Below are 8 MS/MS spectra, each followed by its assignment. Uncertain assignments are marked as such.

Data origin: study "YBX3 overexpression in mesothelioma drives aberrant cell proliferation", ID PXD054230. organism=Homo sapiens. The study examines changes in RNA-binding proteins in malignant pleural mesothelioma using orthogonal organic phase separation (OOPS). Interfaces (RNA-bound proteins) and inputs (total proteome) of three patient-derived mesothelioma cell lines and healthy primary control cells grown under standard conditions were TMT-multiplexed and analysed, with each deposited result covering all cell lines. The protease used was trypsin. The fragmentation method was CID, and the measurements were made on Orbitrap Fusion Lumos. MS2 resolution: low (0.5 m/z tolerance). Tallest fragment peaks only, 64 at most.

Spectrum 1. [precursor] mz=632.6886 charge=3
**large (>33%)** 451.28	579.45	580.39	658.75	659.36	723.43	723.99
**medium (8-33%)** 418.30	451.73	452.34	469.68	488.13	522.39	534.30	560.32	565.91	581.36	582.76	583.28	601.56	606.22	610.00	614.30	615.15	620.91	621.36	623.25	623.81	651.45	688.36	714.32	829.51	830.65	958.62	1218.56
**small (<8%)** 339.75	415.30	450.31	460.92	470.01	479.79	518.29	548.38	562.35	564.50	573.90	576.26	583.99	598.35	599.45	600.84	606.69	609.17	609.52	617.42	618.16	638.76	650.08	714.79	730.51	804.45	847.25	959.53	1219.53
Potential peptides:
1. [TMTpro]-LLQAVEN[Deamidated]GDAEK[TMTpro] | probable, 95%
Calculated monoisotopic mass: 1895.0497 Da; Mass error: -3.0 ppm; Explained intensity: 51%; Observed mass: 1895.044 Da; Order not fixed by the main ion series: L2-A4, N7-G8
Annotation: y1 +K[TMTpro] = 451.28, y2 +E = 580.39, y3 +A = 651.45, y6++ +N[Deamidated]GD = 469.68, y7++ +E = 534.30, b1 +[TMTpro]-L = 418.30, b4 +LQA = 730.51, b5 +V = 829.51, b6 +E = 958.62, b6++ = 479.79, b8++ +N[Deamidated]G = 565.91, b9++ +D = 623.81, b10++ +A = 658.75, b11++ +E = 723.43, y2-H2O = 562.35, b9-H2O++ = 614.30, b11-H2O++ = 714.32, y2 isotope = 581.36, b5 isotope = 830.65, b6 isotope = 959.53

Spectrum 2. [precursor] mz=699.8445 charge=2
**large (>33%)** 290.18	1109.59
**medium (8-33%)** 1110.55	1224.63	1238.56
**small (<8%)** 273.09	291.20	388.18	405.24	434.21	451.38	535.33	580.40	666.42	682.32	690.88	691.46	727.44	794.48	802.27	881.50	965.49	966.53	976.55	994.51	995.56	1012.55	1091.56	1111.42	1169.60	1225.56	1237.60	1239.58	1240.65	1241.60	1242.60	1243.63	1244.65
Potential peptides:
1. [TMTpro]-ETMQSLN[Deamidated]DR | secure, 99%
Calculated monoisotopic mass: 1397.6781 Da; Mass error: -2.6 ppm; Explained intensity: 78%; Observed mass: 1397.674 Da; Order not fixed by the main ion series: none
Annotation: y2 +DR = 290.18, y3 +N[Deamidated] = 405.24, y8 = 965.49, b1 +[TMTpro]-E = 434.21, b2 +T = 535.33, b3 +M = 666.42, b4 +Q = 794.48, b5 +S = 881.50, b6 +L = 994.51, b7 +N[Deamidated] = 1109.59, b8 +D = 1224.63, y2-NH3 = 273.09, b6-H2O = 976.55, b7-H2O = 1091.56, precursor-H2O++ = 690.88, b6 isotope = 995.56, b7 isotope = 1110.55, b8 isotope = 1225.56

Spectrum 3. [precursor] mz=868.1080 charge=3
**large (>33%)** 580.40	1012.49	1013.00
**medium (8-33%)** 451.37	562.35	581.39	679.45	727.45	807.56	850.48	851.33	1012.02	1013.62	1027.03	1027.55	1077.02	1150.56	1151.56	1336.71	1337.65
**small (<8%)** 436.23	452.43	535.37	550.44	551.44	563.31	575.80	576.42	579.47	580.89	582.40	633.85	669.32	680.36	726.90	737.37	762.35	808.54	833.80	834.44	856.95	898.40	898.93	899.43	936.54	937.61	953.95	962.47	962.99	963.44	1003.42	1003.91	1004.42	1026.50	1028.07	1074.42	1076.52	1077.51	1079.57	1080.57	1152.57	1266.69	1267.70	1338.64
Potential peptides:
1. [TMTpro]-MVSDINN[Deamidated]AWGC[Carbamidomethyl]LEQVEK[TMTpro] | uncertain, 60%
2. [TMTpro]-MVSDIN[Deamidated]NAWGC[Carbamidomethyl]LEQVEK[TMTpro] | uncertain, 40%
The peaks do not settle the modification site.
Observed mass: 2601.302 Da
Annotation for the first candidate: y1 +K[TMTpro] = 451.37, y2 +E = 580.40, y3 +V = 679.45, y4 +Q = 807.56, y5 +E = 936.54, y8 +GC[Carbamidomethyl]L = 1266.69, y8++ = 633.85, y9++ +W = 726.90, y10++ +A = 762.35, b1 +[TMTpro]-M = 436.23, b2 +V = 535.37, b4 +SD = 737.37, b5 +I = 850.48, b7 +NN[Deamidated] = 1079.57, b8 +A = 1150.56, b8++ = 575.80, b9 +W = 1336.71, b13++ = 898.40, b14++ +Q = 962.47, b15++ +V = 1012.02, b16++ +E = 1076.52, y2-H2O = 562.35, y1 isotope = 452.43, y3 isotope = 680.36, y4 isotope = 808.54, b5 isotope = 851.33, y5 isotope = 937.61, b7 isotope = 1080.57, b8 isotope = 1151.56, y8 isotope = 1267.70

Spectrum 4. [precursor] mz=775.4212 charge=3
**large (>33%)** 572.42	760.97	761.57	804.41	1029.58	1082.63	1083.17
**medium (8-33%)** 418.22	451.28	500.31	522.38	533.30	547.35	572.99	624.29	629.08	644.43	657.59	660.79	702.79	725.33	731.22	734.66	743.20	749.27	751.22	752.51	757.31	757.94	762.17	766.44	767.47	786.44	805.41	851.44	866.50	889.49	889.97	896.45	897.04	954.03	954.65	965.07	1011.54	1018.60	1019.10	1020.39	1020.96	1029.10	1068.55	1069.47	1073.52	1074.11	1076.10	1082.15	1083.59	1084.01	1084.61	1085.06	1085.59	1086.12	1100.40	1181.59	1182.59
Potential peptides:
1. [TMTpro]-LDVGN[Deamidated]AEVK[TMTpro]LEEENR | secure, 98%
Calculated monoisotopic mass: 2323.2517 Da; Mass error: -4.2 ppm; Explained intensity: 28%; Observed mass: 2323.242 Da; Order not fixed by the main ion series: L1-D2, V3-N5, V8-E11, N14-R15
Annotation: y4 = 547.35, y8++ = 660.79, y9++ +E = 725.33, y10++ +A = 760.97, y13++ +VGN[Deamidated] = 896.45, b2 +[TMTpro]-LD = 533.30, b5 +VGN[Deamidated] = 804.41, b11++ = 889.49, b13++ +EE = 1018.60, b5-H2O = 786.44, b8-H2O = 1085.59, y3 or b1 = 418.22, y14++ or b12++ = 954.03, b5 isotope = 805.41

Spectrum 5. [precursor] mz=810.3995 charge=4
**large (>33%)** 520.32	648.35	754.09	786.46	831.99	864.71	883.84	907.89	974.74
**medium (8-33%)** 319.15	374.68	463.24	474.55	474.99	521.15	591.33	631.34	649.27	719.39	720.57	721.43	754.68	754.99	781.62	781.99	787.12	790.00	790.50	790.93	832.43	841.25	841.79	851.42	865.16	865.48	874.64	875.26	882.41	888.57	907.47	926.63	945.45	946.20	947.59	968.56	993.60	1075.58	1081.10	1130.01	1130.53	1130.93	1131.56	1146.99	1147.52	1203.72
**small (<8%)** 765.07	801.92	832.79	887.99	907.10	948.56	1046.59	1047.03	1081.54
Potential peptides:
1. [TMTpro]-SLGSVQAPSYGARPVSSAAS[Phospho]VYAGAGGSGSR | favoured, 75%
2. [TMTpro]-SLGSVQAPSYGARPVSS[Phospho]AASVYAGAGGSGSR | outside chance, 10%
3. [TMTpro]-SLGSVQAPSYGARPVS[Phospho]SAASVYAGAGGSGSR | outside chance, 5%
The peaks do not settle the modification site.
Observed mass: 3237.569 Da
Annotation for the first candidate: y3 +GSR = 319.15, y5 +GS = 463.24, y6 +G = 520.32, y7 +A = 591.33, y8 +G = 648.35, y9 +A = 719.39, y10 +Y = 882.41, y24+++ = 765.07, b7 = 947.59, b13++ = 790.00, b15++ +PV = 887.99, y8-NH3 or b4-H2O = 631.34, b20++ or b21-H3PO4++ = 1130.01, y6 isotope = 521.15, b7 isotope = 948.56

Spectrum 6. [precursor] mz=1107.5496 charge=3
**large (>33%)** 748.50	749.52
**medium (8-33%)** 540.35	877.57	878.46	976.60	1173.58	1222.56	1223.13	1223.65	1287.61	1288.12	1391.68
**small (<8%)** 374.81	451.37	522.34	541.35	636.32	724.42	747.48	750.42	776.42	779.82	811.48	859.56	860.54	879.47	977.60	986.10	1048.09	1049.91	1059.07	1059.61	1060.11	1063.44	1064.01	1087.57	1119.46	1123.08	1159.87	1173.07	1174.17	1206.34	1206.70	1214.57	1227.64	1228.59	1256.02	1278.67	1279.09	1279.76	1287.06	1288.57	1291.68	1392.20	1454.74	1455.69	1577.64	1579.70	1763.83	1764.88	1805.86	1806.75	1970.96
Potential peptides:
1. SLEPLPSSGPDFGGLGEEAEFVEVEPEAK[TMTpro] | probable, 90%
Calculated monoisotopic mass: 3319.6308 Da; Mass error: -1.2 ppm; Explained intensity: 57%; Observed mass: 3319.627 Da; Order not fixed by the main ion series: S1-L5, P6-S7, G9-F12, G13-L15, G16-E18, A19-F21, V22-E23, P26-A28
Annotation: y1 +K[TMTpro] = 451.37, y4 +PEA = 748.50, y4++ = 374.81, y5 +E = 877.57, y6 +V = 976.60, y11++ = 776.42, b5 = 540.35, b7 +PS = 724.42, b8 +S = 811.48, b12 = 1227.64, b15 +GGL = 1454.74, b21++ = 1059.07, b23++ +VE = 1173.07, b24++ +V = 1222.56, b25++ +E = 1287.06, y5-H2O = 859.56, y7-H2O = 1087.57, b16-H2O++ = 747.48, b5 isotope = 541.35, y4 isotope = 749.52, y5 isotope = 878.46, y6 isotope = 977.60, b12 isotope = 1228.59

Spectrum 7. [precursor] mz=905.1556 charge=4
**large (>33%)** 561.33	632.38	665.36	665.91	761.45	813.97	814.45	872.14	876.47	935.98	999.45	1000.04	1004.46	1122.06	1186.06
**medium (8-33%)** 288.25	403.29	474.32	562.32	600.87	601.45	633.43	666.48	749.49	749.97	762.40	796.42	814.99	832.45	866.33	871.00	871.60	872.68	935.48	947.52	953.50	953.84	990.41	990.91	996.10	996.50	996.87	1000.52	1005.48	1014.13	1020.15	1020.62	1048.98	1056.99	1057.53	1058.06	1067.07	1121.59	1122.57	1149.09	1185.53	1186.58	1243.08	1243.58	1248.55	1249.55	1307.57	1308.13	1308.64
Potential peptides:
1. [TMTpro]-TAMSTPHVAEPAENEQDEQDEN[Deamidated]GAEASADLR | probable, 90%
Calculated monoisotopic mass: 3616.6032 Da; Mass error: -2.7 ppm; Explained intensity: 48%; Observed mass: 3616.593 Da; Order not fixed by the main ion series: T1-T5, P6-A9, P11-A12, N22-G23, L30-R31
Annotation: y2 +LR = 288.25, y3 +D = 403.29, y4 +A = 474.32, y5 +S = 561.33, y6 +A = 632.38, y7 +E = 761.45, y8 +A = 832.45, y10 +N[Deamidated]G = 1004.46, y12 +DE = 1248.55, y18++ = 996.50, b5 = 796.42, b9++ = 600.87, b10++ +E = 665.36, b12++ +PA = 749.49, b13++ +E = 813.97, b14++ +N = 871.00, b15++ +E = 935.48, b16++ +Q = 999.45, b17++ +D = 1056.99, b18++ +E = 1121.59, b19++ +Q = 1185.53, b20++ +D = 1243.08, b21++ +E = 1307.57, y5 isotope = 562.32, y6 isotope = 633.43, y7 isotope = 762.40, y10 isotope = 1005.48, y12 isotope = 1249.55

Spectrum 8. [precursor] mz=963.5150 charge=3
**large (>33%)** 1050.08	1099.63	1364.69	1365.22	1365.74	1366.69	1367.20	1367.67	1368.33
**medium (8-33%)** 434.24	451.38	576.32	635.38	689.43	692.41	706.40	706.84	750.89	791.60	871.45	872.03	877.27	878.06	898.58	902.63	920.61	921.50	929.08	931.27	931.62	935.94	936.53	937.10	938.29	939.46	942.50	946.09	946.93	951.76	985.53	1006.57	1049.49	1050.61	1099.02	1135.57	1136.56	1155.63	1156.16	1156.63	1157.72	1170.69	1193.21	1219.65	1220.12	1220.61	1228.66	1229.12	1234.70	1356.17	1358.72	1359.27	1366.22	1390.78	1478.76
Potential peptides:
1. [TMTpro]-EAALTSEEVGADLEQVEVLQK[TMTpro] with a sodium ion in place of a proton (+21.982 Da) (unlocalised) | probable, 90%
Observed mass: 2887.523 Da
Annotation: y1 +K[TMTpro] = 451.38, y3 +LQ = 692.41, y4 +V = 791.60, y5 +E = 920.61, y9++ = 706.40, y14++ = 942.50, y16++ +SE = 1050.08, b1 +[TMTpro]-E = 434.24, b3 +AA = 576.32, b4 +L = 689.43, b8 = 1135.57, b9 +V = 1234.70, b14++ = 871.45, b15++ +Q = 935.94, b17++ +VE = 1049.49, b18++ +V = 1099.02, b19++ +L = 1155.63, y5-H2O = 902.63, b7 or y15++ = 1006.57, y5 isotope = 921.50